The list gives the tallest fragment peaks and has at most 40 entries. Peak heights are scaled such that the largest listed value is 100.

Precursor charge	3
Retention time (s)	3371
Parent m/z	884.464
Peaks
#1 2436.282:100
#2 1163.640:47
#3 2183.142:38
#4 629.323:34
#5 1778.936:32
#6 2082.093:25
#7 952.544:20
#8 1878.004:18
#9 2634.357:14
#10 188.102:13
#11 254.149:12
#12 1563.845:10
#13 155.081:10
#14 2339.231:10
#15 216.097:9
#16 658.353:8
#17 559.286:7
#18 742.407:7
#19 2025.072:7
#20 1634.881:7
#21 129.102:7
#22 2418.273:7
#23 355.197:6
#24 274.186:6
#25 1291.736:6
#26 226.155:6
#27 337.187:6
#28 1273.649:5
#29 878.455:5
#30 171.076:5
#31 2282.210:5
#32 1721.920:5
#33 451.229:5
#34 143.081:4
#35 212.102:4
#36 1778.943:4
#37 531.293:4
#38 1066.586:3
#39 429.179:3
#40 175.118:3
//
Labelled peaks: 175.118 [y1 +R]; 274.186 [y2 +V]; 629.323 [y5 +PEE]; 742.407 [y6 +L]; 952.544 [y8 +PL]; 1066.586 [y9 +N]; 1163.640 [y10 +P]; 1291.736 [y11 +K]; 1563.845 [y15]; 1634.881 [y16 +A]; 1721.920 [y17 +S]; 1778.943 [y18 +G]; 1878.004 [y19 +V]; 2025.072 [y20 +F]; 2082.093 [y21 +G]; 2183.142 [y22 +T]; 2282.210 [y23 +V]; 2339.231 [y24 +G]; 2436.282 [y25 +P]; 216.097 [b2 +NT]; 2418.273 [y25-H2O]; 451.229 [b5-H2O]; 188.102 [a2]; 878.455 [prec-H2O+++]; 155.081 [internal PG]; 212.102 [internal PN]; 226.155 [internal KP]; 254.149 [internal PGV]; 355.197 [internal TPGV]; 559.286 [internal PGVTGF]
First choice: NTPGVTGFVGSAGAGSKPNPLLPEEVR, probability 99%
Monoisotopic mass: 2650.3715 Da; Protein: Transcription termination/antitermination protein NusG (nusG, P0A095); Residues: 86-112; Taxon: Staphylococcus aureus; Stretches of unproven order: N1-T2, G13-S16, P20-L21, P23-E25

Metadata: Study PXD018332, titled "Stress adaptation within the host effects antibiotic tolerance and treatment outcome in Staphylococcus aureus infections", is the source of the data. Organism(s): Staphylococcus aureus. The sample: extract: insoluble protein fraction, trypsin digest. Proteins were subjected to digestion with trypsin. Instrument | Q Exactive.